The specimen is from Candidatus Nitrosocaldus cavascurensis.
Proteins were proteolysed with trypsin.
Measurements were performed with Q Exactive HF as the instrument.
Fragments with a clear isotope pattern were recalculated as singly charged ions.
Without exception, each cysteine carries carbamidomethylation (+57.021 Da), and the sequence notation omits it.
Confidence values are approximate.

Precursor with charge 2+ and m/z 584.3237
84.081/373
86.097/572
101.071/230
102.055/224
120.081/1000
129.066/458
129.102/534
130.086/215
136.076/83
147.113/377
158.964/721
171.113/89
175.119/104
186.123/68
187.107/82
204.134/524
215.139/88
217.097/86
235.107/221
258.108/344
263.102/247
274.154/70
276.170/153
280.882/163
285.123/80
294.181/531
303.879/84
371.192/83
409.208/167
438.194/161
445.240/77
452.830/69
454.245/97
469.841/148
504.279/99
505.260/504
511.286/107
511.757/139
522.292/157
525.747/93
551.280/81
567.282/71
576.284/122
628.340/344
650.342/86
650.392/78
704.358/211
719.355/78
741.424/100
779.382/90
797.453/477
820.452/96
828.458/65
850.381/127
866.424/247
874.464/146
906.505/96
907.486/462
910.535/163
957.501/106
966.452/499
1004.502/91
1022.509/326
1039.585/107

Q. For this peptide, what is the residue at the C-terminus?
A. It is lysine (K).

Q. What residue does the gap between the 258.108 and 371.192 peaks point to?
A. The difference is 113.084, which corresponds to leucine or isoleucine (L/I), residue mass 113.084.

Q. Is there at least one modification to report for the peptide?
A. No, none.

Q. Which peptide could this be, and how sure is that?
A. GAEIFKLDFK
ID confidence: 99%
Other possibilities: nothing close

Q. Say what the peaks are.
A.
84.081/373 imm(K-NH3)
86.097/572 imm(L/I)
101.071/230 a2
102.055/224 imm(E)
120.081/1000 imm(F)
129.066/458 b2
129.102/534 y1-H2O
130.086/215 y1-NH3
136.076/83 ?
147.113/377 y1
158.964/721 ?
171.113/89 ?
175.119/104 ?
186.123/68 ?
187.107/82 ?
204.134/524 ?
215.139/88 ?
217.097/86 ?
235.107/221 DF-CO internal
258.108/344 b3
263.102/247 DF internal
274.154/70 ?
276.170/153 y2-H2O
280.882/163 ?
285.123/80 ?
294.181/531 y2
303.879/84 ?
371.192/83 b4
409.208/167 y3
438.194/161 ?
445.240/77 ?
452.830/69 ?
454.245/97 ?
469.841/148 ?
504.279/99 y4-H2O
505.260/504 y4-NH3
511.286/107 ?
511.757/139 ?
522.292/157 y4
525.747/93 ?
551.280/81 ?
567.282/71 ?
576.284/122 ?
628.340/344 b6-H2O
650.342/86 ?
650.392/78 y5
704.358/211 ?
719.355/78 ?
741.424/100 b7-H2O
779.382/90 ?
797.453/477 y6
820.452/96 ?
828.458/65 ?
850.381/127 ?
866.424/247 ?
874.464/146 b8
906.505/96 ?
907.486/462 ?
910.535/163 y7
957.501/106 ?
966.452/499 ?
1004.502/91 b9-NH3
1022.509/326 ?
1039.585/107 y8